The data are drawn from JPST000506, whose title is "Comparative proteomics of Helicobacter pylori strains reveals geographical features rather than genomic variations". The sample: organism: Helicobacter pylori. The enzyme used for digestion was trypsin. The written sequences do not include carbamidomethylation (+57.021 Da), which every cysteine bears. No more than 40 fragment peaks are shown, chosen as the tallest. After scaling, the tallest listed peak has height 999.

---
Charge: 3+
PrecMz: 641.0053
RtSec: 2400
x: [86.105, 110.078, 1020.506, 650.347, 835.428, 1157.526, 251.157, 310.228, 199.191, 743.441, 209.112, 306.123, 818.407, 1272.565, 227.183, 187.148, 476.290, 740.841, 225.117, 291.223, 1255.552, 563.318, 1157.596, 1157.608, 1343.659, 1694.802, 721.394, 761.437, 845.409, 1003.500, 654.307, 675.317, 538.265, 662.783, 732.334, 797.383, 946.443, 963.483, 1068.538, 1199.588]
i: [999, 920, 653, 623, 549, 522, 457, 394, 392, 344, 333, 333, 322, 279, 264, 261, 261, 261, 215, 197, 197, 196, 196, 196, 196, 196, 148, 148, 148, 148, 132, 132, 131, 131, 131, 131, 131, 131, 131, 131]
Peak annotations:
y4	476.29
y5	563.32
y6	650.35
y7	721.39
y8	835.43
y9	963.48
y10	1020.51
y14^2+	740.84
y15^2+	797.38
y16	1694.80
y8-17	818.41
y9-17	946.44
y10-17	1003.50
y12-17	1255.55
y14-17^2+	732.33
b10-18	1068.54
Top hit: ILTLHADHGQNASSTTVR
Conf.: very strong
Also possible: none in contention
Modifications: none; Error: +6.6 ppm; Share of listed intensity explained: 36%; Cleavages seen: 10 of 17; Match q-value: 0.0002; Protein's organism: Helicobacter pylori; Measured neutral mass: 1919.994 Da; Order taken from the database: H5-H8, T15-R18